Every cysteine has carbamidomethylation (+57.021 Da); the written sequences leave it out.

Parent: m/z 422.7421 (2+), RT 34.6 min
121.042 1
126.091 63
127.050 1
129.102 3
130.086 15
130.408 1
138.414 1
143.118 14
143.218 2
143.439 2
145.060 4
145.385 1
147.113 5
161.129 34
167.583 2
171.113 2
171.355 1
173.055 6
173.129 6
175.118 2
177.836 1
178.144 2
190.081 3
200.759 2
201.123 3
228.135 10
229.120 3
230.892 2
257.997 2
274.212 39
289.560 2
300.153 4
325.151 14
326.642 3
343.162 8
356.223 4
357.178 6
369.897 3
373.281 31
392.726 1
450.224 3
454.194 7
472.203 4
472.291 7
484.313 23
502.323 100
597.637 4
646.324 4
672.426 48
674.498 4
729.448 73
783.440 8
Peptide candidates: no reliable match

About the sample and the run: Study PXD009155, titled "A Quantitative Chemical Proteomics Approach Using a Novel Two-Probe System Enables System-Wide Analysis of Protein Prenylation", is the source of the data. Species in the dataset: Homo sapiens and Mus musculus. Proteins were subjected to digestion with trypsin. Acquisition instrument: Q Exactive.